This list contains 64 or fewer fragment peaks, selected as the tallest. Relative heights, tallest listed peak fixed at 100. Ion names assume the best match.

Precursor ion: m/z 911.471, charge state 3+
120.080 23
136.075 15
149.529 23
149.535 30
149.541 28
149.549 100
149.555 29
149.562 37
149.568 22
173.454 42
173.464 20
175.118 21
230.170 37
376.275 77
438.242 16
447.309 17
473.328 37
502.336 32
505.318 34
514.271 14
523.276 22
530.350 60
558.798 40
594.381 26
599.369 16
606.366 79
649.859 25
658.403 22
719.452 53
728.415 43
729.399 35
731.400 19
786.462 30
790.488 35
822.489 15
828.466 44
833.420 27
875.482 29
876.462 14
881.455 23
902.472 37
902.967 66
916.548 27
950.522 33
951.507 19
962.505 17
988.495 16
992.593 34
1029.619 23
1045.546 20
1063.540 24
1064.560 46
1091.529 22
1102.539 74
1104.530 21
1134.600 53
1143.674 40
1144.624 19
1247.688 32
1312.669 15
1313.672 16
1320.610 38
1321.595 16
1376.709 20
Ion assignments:
376.275	y1
505.318	y2
606.366	y3
719.452	y4
790.488	y5
950.522	y6
1064.560	y7
599.369	b3
728.415	b4
875.482	b5
962.505	b6
1134.600	b8
1247.688	b9
1045.546	b7-H2O
120.080	imm. F
136.075	imm. Y
230.170	cleaved tag
Peptide: (tmt)-QLQEFSTAIEEYNC(cam)ALTEK(tmt) - very high
Modifications: a TMT 6/10/11-plex tag on the N-terminus, carbamidomethylation on C14 and a TMT 6/10/11-plex tag on K19
Molecular formula: C114[13C]8H192N26[15N]2O40S
Calculated mass: 2731.3780 Da
Share of listed intensity explained: 31%
Bonds covered: 13 of 18
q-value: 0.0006
Source protein: Centromere/kinetochore protein zw10 homolog (ZW10, O43264)
Protein positions: 111-129
Organism: Homo sapiens
Neutral mass: 2731.391 Da
Residues whose order the peaks leave open: Q1-Q3, T7-A8, E10-Y12

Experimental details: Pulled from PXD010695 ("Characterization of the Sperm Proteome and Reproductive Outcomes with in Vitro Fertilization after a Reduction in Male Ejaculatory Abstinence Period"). Sample origin: Homo sapiens. The sample: material: sperm from semen; clinical group: normal. Protease used: trypsin. Setup: Orbitrap Fusion, HCD.